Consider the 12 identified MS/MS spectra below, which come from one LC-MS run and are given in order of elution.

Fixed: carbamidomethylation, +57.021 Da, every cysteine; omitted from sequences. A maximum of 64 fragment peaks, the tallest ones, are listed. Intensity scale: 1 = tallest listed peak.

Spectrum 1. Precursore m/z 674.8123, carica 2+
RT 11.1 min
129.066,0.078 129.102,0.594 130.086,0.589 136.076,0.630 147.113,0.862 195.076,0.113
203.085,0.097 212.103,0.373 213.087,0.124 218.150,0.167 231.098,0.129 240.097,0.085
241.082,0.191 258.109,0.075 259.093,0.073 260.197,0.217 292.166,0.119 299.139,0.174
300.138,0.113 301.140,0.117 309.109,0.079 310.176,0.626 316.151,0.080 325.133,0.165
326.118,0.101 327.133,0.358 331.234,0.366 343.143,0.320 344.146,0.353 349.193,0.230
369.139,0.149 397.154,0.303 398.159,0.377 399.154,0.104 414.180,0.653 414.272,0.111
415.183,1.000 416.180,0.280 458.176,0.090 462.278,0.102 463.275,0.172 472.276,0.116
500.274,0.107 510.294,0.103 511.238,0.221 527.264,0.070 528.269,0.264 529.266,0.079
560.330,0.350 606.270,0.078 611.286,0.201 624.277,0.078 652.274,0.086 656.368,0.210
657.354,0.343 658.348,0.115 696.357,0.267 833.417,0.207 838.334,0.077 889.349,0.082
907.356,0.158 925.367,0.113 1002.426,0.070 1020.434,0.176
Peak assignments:
| m/z | ion |
|---|---|
| 129.102 | y1-18 |
| 130.086 | y1-17 |
| 136.076 | immonium Y |
| 147.113 | y1 |
| 231.098 | a2 |
| 241.082 | b2-18 |
| 259.093 | b2 |
| 292.166 | y2-18 |
| 310.176 | y2 |
| 369.139 | b3-18 |
| 510.294 | y4 |
| 624.277 | a5 |
| 652.274 | b5 |
| 696.357 | y6 |
| 833.417 | y7 |
| 838.334 | b7 |
| 907.356 | b8-18 |
| 925.367 | b8 |
| 1020.434 | b9-18 |
Plausible peptides:
* EEQQHGESIYK via the M+1 peak (confident, 99%)
Elemental formula: C57H86N16O22; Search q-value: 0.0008; Measured neutral mass: 1347.610 Da (M+1 peak)

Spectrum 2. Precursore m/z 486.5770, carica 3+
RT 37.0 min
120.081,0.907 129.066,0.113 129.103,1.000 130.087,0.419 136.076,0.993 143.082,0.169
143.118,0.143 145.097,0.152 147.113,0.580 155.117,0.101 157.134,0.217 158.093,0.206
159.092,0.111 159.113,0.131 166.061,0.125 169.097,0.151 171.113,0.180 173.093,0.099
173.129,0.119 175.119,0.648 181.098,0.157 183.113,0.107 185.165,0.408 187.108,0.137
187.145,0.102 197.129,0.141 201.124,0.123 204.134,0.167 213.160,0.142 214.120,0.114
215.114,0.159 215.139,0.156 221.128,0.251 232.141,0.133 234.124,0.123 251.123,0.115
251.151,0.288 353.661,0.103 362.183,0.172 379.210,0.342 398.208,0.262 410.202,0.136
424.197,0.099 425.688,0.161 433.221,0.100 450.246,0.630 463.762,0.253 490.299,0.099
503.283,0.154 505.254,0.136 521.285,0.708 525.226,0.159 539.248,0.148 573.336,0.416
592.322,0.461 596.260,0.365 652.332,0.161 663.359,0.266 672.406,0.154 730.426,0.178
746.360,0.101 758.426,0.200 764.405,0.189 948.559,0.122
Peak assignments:
| m/z | ion |
|---|---|
| 120.081 | immonium F |
| 158.093 | y1-17 |
| 175.119 | y1 |
| 214.120 | AAA internal |
| 215.114 | y2-17 |
| 232.141 | y2 |
| 251.151 | b2 |
| 362.183 | y3-17 |
| 379.210 | y3 |
| 424.197 | b8-18^2 |
| 433.221 | y4-17 |
| 450.246 | y4 |
| 521.285 | y5 |
| 525.226 | b4 |
| 592.322 | y6 |
| 596.260 | b5 |
| 663.359 | y7 |
| 764.405 | y8 |
Plausible peptides:
* IHNCAPTAAAAFGR via the M+1 peak (confident, 99%)
Elemental formula: C62H97N21O18S; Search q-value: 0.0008; Measured neutral mass: 1456.709 Da (M+1 peak)

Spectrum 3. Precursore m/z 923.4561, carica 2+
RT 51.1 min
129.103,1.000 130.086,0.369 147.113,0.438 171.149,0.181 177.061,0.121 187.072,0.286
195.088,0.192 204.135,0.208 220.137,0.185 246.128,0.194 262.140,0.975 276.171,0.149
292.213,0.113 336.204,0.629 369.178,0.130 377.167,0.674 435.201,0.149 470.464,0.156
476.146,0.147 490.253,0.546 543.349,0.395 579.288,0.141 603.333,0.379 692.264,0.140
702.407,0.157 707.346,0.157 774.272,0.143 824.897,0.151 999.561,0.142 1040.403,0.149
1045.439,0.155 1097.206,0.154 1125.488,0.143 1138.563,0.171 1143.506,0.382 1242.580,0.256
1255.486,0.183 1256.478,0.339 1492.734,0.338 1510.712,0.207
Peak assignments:
| m/z | ion |
|---|---|
| 129.103 | y1-18 |
| 130.086 | y1-17 |
| 147.113 | y1 |
| 171.149 | a2 |
| 187.072 | GE internal |
| 195.088 | HG internal |
| 262.140 | y2 |
| 336.204 | b3 |
| 377.167 | y3 |
| 490.253 | y4 |
| 579.288 | b6 |
| 603.333 | y5 |
| 702.407 | y6 |
| 707.346 | b7 |
| 1125.488 | b11-18 |
| 1138.563 | y10 |
| 1143.506 | b11 |
| 1242.580 | b12 |
Plausible peptides:
* VVHGGEQYSDAVIIDDK via the M+1 peak (confident, 99%)
Elemental formula: C80H125N21O29; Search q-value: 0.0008; Measured neutral mass: 1844.898 Da (M+1 peak)

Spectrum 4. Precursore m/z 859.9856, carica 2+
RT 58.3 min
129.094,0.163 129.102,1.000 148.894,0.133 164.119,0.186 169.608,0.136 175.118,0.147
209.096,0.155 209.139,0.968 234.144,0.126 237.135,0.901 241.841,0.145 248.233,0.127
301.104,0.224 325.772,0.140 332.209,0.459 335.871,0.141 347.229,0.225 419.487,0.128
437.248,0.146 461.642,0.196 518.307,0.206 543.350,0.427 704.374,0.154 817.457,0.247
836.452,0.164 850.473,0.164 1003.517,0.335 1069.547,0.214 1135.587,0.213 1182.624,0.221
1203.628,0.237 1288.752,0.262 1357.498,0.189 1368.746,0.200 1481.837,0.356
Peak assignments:
| m/z | ion |
|---|---|
| 129.102 | y1-18 |
| 209.139 | a2 |
| 234.144 | y2 |
| 237.135 | b2 |
| 332.209 | b3-18 |
| 347.229 | y3 |
| 437.248 | b4 |
| 518.307 | b5-18 |
| 850.473 | precursor-18^2 |
| 1069.547 | y10 |
| 1182.624 | y11 |
| 1368.746 | y13 |
| 1481.837 | y14 |
Plausible peptides:
* HVLSVLVENHSGVLSK via the M+1 peak (probable, 90%)
Elemental formula: C76H128N22O23; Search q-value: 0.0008; Measured neutral mass: 1717.957 Da (M+1 peak)

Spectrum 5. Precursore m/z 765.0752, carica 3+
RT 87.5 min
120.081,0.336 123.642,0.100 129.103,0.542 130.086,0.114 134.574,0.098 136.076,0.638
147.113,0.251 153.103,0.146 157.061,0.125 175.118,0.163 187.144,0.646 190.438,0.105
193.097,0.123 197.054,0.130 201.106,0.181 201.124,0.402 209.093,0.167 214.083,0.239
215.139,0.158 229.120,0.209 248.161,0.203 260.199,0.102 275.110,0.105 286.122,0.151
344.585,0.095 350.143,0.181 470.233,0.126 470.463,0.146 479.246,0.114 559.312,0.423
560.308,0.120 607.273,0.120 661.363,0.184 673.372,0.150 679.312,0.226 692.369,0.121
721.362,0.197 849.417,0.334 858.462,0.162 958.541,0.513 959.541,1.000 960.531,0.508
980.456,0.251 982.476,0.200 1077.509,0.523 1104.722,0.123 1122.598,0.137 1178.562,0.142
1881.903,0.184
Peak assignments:
| m/z | ion |
|---|---|
| 129.103 | y1-18 |
| 130.086 | y1-17 |
| 147.113 | y1 |
| 187.144 | a2 |
| 215.139 | b2 |
| 248.161 | y2 |
| 286.122 | PMG internal |
| 673.372 | PHDPLL internal |
| 679.312 | y6 |
| 692.369 | b6 |
| 849.417 | y8 |
| 980.456 | y9 |
| 1077.509 | y10 |
| 1178.562 | y11 |
Plausible peptides:
* TIKPHDPLLVTPMGIAMNDTK via the M+1 peak (probable, 90%)
Elemental formula: C101H170N26O30S2; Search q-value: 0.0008; Measured neutral mass: 2292.204 Da (M+1 peak)

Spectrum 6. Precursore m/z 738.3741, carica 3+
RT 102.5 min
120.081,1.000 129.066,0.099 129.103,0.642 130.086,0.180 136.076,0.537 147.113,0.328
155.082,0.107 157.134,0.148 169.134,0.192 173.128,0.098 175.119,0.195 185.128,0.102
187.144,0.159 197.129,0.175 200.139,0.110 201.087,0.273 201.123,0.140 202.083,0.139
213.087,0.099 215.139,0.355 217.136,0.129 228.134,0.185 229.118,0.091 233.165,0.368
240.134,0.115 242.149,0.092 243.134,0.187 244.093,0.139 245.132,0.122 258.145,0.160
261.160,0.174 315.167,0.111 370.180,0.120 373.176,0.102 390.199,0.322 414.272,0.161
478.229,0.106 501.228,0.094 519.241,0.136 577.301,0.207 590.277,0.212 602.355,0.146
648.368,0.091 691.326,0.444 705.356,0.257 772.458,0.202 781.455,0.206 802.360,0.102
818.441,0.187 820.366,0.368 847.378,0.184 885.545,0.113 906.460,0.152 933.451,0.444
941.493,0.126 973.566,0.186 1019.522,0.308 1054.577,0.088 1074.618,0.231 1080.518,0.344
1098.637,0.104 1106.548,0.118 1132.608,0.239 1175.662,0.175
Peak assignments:
| m/z | ion |
|---|---|
| 120.081 | immonium F |
| 129.103 | y1-18 |
| 130.086 | y1-17 |
| 136.076 | immonium Y |
| 147.113 | y1 |
| 173.128 | IS-28 internal |
| 200.139 | VQ-28 internal |
| 201.087 | AE internal |
| 201.123 | IS internal |
| 202.083 | SN internal |
| 215.139 | LE-28 internal |
| 228.134 | VQ internal |
| 233.165 | IF-28 internal |
| 240.134 | b2-18 |
| 242.149 | QI internal |
| 243.134 | LE internal |
| 244.093 | EN internal |
| 258.145 | b2 |
| 261.160 | IF internal |
| 315.167 | b3 |
| 373.176 | y3-17 |
| 390.199 | y3 |
| 478.229 | b4 |
| 501.228 | y4-18 |
| 519.241 | y4 |
| 577.301 | b5 |
| 590.277 | y5 |
| 691.326 | y6 |
| 705.356 | b6 |
| 802.360 | y7-18 |
| 818.441 | b7 |
| 820.366 | y7 |
| 933.451 | y8 |
| 1019.522 | b9 |
| 1080.518 | y9 |
| 1132.608 | b10 |
Plausible peptides:
* KEGYVQISNIFLETAENEK via the M+1 peak (confident, 99%)
Elemental formula: C98H154N24O34; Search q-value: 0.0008; Measured neutral mass: 2212.100 Da (M+1 peak)

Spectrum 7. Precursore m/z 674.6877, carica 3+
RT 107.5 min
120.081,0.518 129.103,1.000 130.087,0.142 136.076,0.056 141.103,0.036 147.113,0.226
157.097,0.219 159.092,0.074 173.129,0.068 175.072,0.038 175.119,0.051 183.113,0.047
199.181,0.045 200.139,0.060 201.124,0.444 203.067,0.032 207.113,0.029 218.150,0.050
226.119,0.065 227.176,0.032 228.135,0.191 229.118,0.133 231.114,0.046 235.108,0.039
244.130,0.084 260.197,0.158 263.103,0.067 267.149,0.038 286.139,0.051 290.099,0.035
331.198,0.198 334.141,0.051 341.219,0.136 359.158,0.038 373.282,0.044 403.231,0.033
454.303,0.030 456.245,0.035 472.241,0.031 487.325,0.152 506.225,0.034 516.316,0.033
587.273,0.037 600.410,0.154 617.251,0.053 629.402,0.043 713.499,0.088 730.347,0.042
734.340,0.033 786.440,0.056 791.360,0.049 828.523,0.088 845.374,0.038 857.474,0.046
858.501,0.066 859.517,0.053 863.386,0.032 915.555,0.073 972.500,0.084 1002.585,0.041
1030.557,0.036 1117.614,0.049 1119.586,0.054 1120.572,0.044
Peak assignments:
| m/z | ion |
|---|---|
| 120.081 | immonium F |
| 129.103 | a2 |
| 130.087 | y1-17 |
| 147.113 | y1 |
| 157.097 | b2 |
| 175.072 | SS internal |
| 199.181 | LI-28 internal |
| 200.139 | IN-28 internal |
| 201.124 | VE-28 internal |
| 203.067 | DS internal |
| 227.176 | LI internal |
| 228.135 | IN internal |
| 229.118 | VE internal |
| 235.108 | FD-28 internal |
| 244.130 | DK internal |
| 260.197 | y2 |
| 263.103 | FD internal |
| 286.139 | b3 |
| 290.099 | DSS internal |
| 341.219 | LIN internal |
| 359.158 | DKD internal |
| 373.282 | y3 |
| 454.303 | LINI internal |
| 456.245 | DLIN internal |
| 472.241 | DKDL internal |
| 487.325 | y4 |
| 506.225 | FDKD internal |
| 600.410 | y5 |
| 713.499 | y6 |
| 791.360 | b7 |
| 828.523 | y7 |
| 915.555 | y8 |
| 1002.585 | y9 |
| 1117.614 | y10 |
Plausible peptides:
* GVEFDKDLDSSDLINIIK via the M+1 peak (confident, 99%)
Elemental formula: C89H145N21O32; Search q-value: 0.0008; Measured neutral mass: 2021.041 Da (M+1 peak)

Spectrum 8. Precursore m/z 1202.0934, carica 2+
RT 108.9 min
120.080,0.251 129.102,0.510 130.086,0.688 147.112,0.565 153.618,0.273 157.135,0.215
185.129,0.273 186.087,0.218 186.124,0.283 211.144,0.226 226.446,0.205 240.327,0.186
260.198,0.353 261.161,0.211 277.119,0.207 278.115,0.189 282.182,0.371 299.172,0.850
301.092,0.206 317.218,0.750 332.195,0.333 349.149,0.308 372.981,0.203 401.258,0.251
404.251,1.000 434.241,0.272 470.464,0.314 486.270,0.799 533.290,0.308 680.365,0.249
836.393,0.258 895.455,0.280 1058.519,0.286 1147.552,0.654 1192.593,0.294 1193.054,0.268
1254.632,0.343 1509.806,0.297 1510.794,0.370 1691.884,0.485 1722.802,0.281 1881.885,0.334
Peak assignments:
| m/z | ion |
|---|---|
| 120.080 | immonium F |
| 129.102 | y1-18 |
| 130.086 | y1-17 |
| 147.112 | y1 |
| 157.135 | a2 |
| 185.129 | b2 |
| 186.087 | AN internal |
| 260.198 | y2 |
| 277.119 | FE internal |
| 278.115 | NY internal |
| 299.172 | b3 |
| 317.218 | y3 |
| 349.149 | ANY internal |
| 404.251 | y4 |
| 533.290 | y5 |
| 680.365 | y6 |
| 895.455 | y8 |
| 1058.519 | y9 |
| 1147.552 | b9 |
| 1192.593 | precursor-17^2 |
| 1254.632 | y11 |
| 1509.806 | y13 |
Plausible peptides:
* IANYWEDVRPVYSQFESGLK via the M+2 peak (confident, 99%)
Elemental formula: C111H161N27O33; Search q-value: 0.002; Measured neutral mass: 2402.172 Da (M+2 peak)

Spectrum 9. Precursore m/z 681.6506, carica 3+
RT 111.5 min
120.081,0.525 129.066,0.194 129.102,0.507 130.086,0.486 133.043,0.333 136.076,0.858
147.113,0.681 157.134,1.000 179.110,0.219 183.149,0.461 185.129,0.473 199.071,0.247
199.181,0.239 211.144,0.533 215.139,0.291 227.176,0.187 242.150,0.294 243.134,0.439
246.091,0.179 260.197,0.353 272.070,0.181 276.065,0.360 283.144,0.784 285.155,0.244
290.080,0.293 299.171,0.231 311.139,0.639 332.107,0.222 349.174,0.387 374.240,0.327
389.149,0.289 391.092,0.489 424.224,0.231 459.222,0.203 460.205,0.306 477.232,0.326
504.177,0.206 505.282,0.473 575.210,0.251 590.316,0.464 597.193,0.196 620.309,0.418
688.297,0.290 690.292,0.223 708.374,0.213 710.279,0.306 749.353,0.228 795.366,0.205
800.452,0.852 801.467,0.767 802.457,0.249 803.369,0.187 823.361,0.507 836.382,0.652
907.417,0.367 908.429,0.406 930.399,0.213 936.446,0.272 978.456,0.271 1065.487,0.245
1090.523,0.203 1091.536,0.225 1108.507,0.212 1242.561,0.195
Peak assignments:
| m/z | ion |
|---|---|
| 129.102 | y1-18 |
| 130.086 | y1-17 |
| 133.043 | immonium C(cam) |
| 147.113 | y1 |
| 157.134 | a2 |
| 179.110 | y3-17^2 |
| 185.129 | b2 |
| 260.197 | y2 |
| 332.107 | SED internal |
| 374.240 | y3 |
| 505.282 | y4 |
| 597.193 | b5 |
| 620.309 | y5 |
| 710.279 | b6 |
| 749.353 | y6 |
| 795.366 | a7 |
| 823.361 | b7 |
| 836.382 | y7 |
| 907.417 | y8 |
| 936.446 | b8 |
| 978.456 | y9 |
| 1065.487 | b9 |
Plausible peptides:
* LADCDLIIEAASEDMNIK plus a sodium ion in place of a proton (+21.982 Da), site not determined (probable, 90%)
Measured neutral mass: 2041.930 Da

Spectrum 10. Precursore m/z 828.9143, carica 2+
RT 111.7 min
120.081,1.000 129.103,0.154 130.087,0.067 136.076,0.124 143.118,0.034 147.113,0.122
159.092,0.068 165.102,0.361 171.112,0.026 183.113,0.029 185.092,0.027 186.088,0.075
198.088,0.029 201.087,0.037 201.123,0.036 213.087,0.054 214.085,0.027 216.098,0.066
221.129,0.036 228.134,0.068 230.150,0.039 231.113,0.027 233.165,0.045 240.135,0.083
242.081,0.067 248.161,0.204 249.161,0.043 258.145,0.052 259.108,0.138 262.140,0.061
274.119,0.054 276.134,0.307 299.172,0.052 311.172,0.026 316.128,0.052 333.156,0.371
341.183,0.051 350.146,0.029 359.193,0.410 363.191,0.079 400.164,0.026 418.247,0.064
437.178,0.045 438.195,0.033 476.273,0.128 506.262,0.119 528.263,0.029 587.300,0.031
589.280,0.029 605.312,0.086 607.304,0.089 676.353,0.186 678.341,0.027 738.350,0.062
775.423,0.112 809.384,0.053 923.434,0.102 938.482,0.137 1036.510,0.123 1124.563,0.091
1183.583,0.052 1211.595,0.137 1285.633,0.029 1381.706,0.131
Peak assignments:
| m/z | ion |
|---|---|
| 120.081 | immonium F |
| 129.103 | y1-18 |
| 130.087 | y1-17 |
| 147.113 | y1 |
| 230.150 | a3 |
| 240.135 | b3-18 |
| 258.145 | b3 |
| 262.140 | y2 |
| 299.172 | LNA internal |
| 341.183 | y3-18 |
| 359.193 | y3 |
| 506.262 | y4 |
| 607.304 | y5 |
| 738.350 | y6 |
| 809.384 | y7 |
| 923.434 | y8 |
| 1036.510 | y9 |
| 1183.583 | y10 |
Plausible peptides:
* GSLNTFLNAMTFPDK via the M+1 peak (probable, 95%)
Elemental formula: C74H114N18O23S; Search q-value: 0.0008; Measured neutral mass: 1655.814 Da (M+1 peak)

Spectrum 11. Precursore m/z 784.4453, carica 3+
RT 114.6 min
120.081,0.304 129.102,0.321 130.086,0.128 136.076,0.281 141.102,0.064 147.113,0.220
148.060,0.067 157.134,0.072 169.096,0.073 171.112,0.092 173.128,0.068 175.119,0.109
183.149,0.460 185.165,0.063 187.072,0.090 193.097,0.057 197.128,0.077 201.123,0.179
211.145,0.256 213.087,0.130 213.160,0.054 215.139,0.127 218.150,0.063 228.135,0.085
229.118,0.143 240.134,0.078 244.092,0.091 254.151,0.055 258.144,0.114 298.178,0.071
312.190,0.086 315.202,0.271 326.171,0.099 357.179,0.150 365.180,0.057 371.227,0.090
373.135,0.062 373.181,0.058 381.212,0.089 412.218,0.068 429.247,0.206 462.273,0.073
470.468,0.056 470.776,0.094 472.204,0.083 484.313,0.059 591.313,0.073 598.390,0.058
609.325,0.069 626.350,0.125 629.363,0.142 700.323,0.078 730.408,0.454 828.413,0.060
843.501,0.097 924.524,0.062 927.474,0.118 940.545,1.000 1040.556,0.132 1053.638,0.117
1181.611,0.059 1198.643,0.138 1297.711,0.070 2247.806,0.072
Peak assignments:
| m/z | ion |
|---|---|
| 129.102 | y1-18 |
| 130.086 | y1-17 |
| 141.102 | PA-28 internal |
| 147.113 | y1 |
| 169.096 | PA internal |
| 183.149 | LP-28 internal |
| 185.165 | VL-28 internal |
| 197.128 | LT-18 internal |
| 201.123 | a2 |
| 211.145 | LP internal |
| 213.160 | VL internal |
| 215.139 | LT internal |
| 218.150 | y2 |
| 228.135 | IN internal |
| 229.118 | b2 |
| 240.134 | TGV-18 internal |
| 244.092 | EN internal |
| 258.144 | TGV internal |
| 298.178 | y3-17 |
| 312.190 | PIT internal |
| 315.202 | y3 |
| 357.179 | NEL internal |
| 371.227 | VLTG internal |
| 373.135 | ENE internal |
| 412.218 | y4-17 |
| 429.247 | y4 |
| 470.776 | y9^2 |
| 472.204 | b4 |
| 591.313 | b11-17^2 |
| 626.350 | PITSIN internal |
| 629.363 | y6 |
| 700.323 | b6 |
| 730.408 | y7 |
| 828.413 | b7 |
| 843.501 | y8 |
| 927.474 | b8 |
| 940.545 | y9 |
| 1040.556 | b9 |
| 1053.638 | y10 |
| 1181.611 | b11-17 |
| 1198.643 | b11 |
| 1297.711 | b12 |
Plausible peptides:
* VENELDKVLTGVLPITSINPAK via the M+1 peak (confident, 99%)
Elemental formula: C105H180N26O34; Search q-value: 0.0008; Measured neutral mass: 2350.314 Da (M+1 peak)

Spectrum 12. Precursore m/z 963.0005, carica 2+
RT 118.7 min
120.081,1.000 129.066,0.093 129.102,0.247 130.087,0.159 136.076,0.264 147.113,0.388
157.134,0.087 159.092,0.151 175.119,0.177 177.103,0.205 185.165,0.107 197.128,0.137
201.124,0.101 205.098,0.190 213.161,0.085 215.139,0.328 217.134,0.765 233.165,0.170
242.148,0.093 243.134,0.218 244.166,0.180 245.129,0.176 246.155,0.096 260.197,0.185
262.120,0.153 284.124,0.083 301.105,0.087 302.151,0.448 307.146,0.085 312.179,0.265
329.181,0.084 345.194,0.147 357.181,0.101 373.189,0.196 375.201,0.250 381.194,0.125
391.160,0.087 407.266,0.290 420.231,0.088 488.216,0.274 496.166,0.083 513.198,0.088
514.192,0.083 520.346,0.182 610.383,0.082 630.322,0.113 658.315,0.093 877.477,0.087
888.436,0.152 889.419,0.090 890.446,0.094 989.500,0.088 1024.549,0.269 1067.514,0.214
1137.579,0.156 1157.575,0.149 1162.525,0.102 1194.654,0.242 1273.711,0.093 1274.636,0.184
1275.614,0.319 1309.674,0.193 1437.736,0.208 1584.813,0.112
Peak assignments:
| m/z | ion |
|---|---|
| 120.081 | immonium F |
| 129.102 | y1-18 |
| 130.087 | y1-17 |
| 147.113 | y1 |
| 215.139 | a2 |
| 243.134 | b2 |
| 260.197 | y2 |
| 302.151 | PFG internal |
| 373.189 | PFGA internal |
| 375.201 | LFN internal |
| 391.160 | FGAD internal |
| 407.266 | y3 |
| 488.216 | PFGAD internal |
| 520.346 | y4 |
| 877.477 | y7 |
| 1024.549 | y8 |
| 1194.654 | y10 |
| 1275.614 | b12 |
| 1309.674 | y11 |
| 1437.736 | y13 |
| 1584.813 | y14 |
Plausible peptides:
* EIPFGADGLFNNEIFIK via the M+1 peak (confident, 99%)
Elemental formula: C91H134N20O26; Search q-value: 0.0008; Measured neutral mass: 1923.986 Da (M+1 peak)

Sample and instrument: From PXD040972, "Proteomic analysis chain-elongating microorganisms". Conditions of this sample: organism: Clostridium kluyveri-dominated enrichment culture; material: cell pellet; medium: mineral medium. Proteins were digested with trypsin. The instrument was Q Exactive, and the fragmentation method was HCD.